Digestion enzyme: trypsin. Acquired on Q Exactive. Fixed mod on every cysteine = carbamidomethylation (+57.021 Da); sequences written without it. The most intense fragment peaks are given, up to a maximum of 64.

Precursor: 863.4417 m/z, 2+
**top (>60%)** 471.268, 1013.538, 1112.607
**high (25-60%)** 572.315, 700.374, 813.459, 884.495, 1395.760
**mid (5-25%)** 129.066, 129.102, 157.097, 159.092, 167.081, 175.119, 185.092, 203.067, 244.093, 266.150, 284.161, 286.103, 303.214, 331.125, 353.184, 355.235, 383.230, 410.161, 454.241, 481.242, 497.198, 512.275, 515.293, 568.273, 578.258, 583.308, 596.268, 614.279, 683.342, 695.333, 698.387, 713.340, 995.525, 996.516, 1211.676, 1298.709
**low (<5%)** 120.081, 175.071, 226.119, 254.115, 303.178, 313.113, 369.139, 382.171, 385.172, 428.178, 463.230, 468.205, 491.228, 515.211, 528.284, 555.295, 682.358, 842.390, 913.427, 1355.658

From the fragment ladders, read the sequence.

Neutral precursor mass: 1724.869 Da, from m/z 863.4417 at charge 2+.

y ladder, starting at 19.018 for water plus a proton, read from the C-terminus:
y1 175.119: +156.101 = R
y2 303.178: +128.059 = Q
y4 471.268: +168.090 = tentatively A + P, order unknown
y5 572.315: +101.047 = T
y6 700.374: +128.059 = Q
y7 813.459: +113.085 = L/I
y8 884.495: +71.036 = A
y9 1013.538: +129.043 = E
y10 1112.607: +99.069 = V
y11 1211.676: +99.069 = V
y12 1298.709: +87.033 = S
y13 1395.760: +97.051 = P
From the last y ion up to MH+: 330.12 = a stretch that the mass alone does not identify

b series, read from the N-terminus, beginning at a proton (1.007):
b(n) 129.066: +128.059 = tentatively Q, or A + G, order unknown
b(n) 244.093: +115.027 = D
b(n) 331.125: +87.032 = S
b(n) 428.178: +97.053 = P
b(n) 515.211: +87.033 = S
b(n) 614.279: +99.068 = V
b(n) 713.340: +99.061 = V
b(n) 842.390: +129.050 = E
b(n) 913.427: +71.037 = A

These singly charged ions give only part of the sequence: [128.059]DSPSVVEALQT[168.090]QR. Read L as L or I.

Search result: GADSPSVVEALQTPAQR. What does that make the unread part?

128.059 Da is GA, whose residues add up to 128.059.
168.090 Da is PA, whose residues add up to 168.090.
Calculated mass 1724.869 Da; observed 1724.869 Da.

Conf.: 0.99
Peak labels:
  129.066 b_2
  157.097 internal SP-28
  167.081 internal SP-18
  175.071 internal DS-28
  175.119 y_1
  185.092 internal SP
  203.067 internal DS
  244.093 b_3
  266.150 internal PSV-18
  284.161 internal PSV
  303.178 y_2
  313.113 b_4-18
  331.125 b_4
  383.230 internal PSVV
  428.178 b_5
  454.241 y_4-17
  471.268 y_4
  497.198 b_6-18
  512.275 internal PSVVE
  515.211 b_6
  572.315 y_5
  583.308 internal PSVVEA
  596.268 b_7-18
  614.279 b_7
  682.358 y_6-18
  683.342 y_6-17
  695.333 b_8-18
  698.387 y_13(2+)
  700.374 y_6
  713.340 b_8
  813.459 y_7
  842.390 b_9
  884.495 y_8
  913.427 b_10
  995.525 y_9-18
  996.516 y_9-17
  1013.538 y_9
  1112.607 y_10
  1211.676 y_11
  1298.709 y_12
  1395.760 y_13